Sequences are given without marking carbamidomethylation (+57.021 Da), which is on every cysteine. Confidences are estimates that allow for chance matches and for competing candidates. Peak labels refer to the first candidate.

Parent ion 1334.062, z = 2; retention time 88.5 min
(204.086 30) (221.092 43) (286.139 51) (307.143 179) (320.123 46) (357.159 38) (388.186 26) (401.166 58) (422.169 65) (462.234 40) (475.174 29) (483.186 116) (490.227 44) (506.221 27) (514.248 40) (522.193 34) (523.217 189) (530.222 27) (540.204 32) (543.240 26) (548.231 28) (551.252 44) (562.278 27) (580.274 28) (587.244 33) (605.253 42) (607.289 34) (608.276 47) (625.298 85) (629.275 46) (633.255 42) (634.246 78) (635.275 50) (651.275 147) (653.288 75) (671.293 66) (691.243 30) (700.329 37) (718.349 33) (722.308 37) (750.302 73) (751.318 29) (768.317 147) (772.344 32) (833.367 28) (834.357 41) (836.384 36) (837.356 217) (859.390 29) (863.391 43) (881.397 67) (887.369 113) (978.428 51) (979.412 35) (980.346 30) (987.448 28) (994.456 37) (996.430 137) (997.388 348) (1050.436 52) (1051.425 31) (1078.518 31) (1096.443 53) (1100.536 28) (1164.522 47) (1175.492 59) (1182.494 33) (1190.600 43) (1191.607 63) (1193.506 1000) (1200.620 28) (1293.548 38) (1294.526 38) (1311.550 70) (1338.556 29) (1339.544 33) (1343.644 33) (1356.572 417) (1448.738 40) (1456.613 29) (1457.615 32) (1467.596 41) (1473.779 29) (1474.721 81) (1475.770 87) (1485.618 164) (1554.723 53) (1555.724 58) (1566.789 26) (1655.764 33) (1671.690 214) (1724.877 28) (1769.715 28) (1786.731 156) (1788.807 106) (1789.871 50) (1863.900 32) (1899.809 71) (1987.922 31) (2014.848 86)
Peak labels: 307.143 = y2 | 422.169 = y3 | 523.217 = y4 | 651.275 = y5 | 837.356 = y6 | 997.388 = y7 | 1096.443 = y8 | 1193.506 = y9 | 1356.572 = y10 | 1485.618 = y11 | 1671.690 = y12 | 1786.731 = y13 | 1899.809 = y14 | 2014.848 = y15 | 221.092 = b2 | 483.186 = b4 | 540.204 = b5 | 653.288 = b6 | 768.317 = b7 | 881.397 = b8 | 996.430 = b9 | 1182.494 = b10 | 1311.550 = b11 | 634.246 = y5-NH3 | 980.346 = y7-NH3 | 1175.492 = y9-H2O | 1338.556 = y10-H2O | 1339.544 = y10-NH3 | 1467.596 = y11-H2O | 1769.715 = y13-NH3 | 522.193 = b5-H2O | 635.275 = b6-H2O | 750.302 = b7-H2O | 863.391 = b8-H2O | 978.428 = b9-H2O | 1293.548 = b11-H2O | 1456.613 = b12-H2O | 625.298 = a6 | 286.139 = internal DGL | 320.123 = internal GFD | 357.159 = internal PVC | 401.166 = internal DGLD | 475.174 = internal CWQ | 530.222 = internal DLDW | 543.240 = internal PVCW | 671.293 = internal PVCWQ | 772.344 = internal PVCWQT | 1457.615 = b12-H2O M+1
Ranked matches: {"YGFDGLDLDWEYPVCWQTDCK": "99%"}
Chemical formula: C121H163N27O38S2; Calculated monoisotopic mass: 2666.1094 Da; Bond coverage: 17 of 20; Protein match: Chitinase (A0A7M7QHC3)

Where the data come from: This one is from Nasonia vitripennis. Peptides were generated by digestion with trypsin. The peptides were measured on Q Exactive HF.